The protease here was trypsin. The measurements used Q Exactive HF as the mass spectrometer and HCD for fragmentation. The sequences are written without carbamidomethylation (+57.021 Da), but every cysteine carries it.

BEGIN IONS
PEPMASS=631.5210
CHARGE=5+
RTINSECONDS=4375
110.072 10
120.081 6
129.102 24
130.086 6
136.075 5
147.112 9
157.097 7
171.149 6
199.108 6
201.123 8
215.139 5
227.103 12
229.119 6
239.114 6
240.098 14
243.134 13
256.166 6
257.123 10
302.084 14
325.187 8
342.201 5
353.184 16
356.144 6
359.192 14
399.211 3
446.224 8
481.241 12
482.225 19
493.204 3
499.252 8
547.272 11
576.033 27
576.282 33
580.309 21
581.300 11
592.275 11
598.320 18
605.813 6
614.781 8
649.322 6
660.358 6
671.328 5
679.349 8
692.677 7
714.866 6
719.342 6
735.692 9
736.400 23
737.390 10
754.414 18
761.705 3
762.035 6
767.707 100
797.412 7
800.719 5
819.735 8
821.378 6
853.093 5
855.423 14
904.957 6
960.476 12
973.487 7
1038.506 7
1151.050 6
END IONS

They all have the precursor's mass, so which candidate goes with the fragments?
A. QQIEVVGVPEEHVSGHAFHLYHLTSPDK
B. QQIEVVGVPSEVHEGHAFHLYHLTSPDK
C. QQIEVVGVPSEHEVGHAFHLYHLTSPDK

QQIEVVGVPEEHVSGHAFHLYHLTSPDK (A).

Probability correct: 99%
Annotation: 147.112 (y1), 359.192 (y3), 446.224 (y4), 547.272 (y5), 660.358 (y6), 797.412 (y7), 399.211 (y7 2+), 960.476 (y8), 605.813 (y10 2+), 679.349 (y11 2+), 714.866 (y12 2+), 855.423 (y15 2+), 904.957 (y16 2+), 973.487 (y17 2+), 649.322 (y17 3+), 1151.050 (y20 2+), 767.707 (y20 3+), 819.735 (y22 3+), 257.123 (b2), 499.252 (b4), 598.320 (b5), 754.414 (b7), 129.102 (y1-H2O), 130.086 (y1-NH3), 239.114 (b2-H2O), 240.098 (b2-NH3), 353.184 (b3-NH3), 481.241 (b4-H2O), 482.225 (b4-NH3), 580.309 (b5-H2O), 736.400 (b7-H2O), 737.390 (b7-NH3), 157.097 (int VG), 199.108 (int PE-CO), 201.123 (int EV-CO), 215.139 (int LT), 227.103 (int PE), 229.119 (int EV), 243.134 (int IE), 256.166 (int VVG), 342.201 (int IEV), 356.144 (int PEE), 493.204 (int PEEH), 592.275 (int PEEHV), 110.072 (immonium H), 120.081 (immonium F), 136.075 (immonium Y)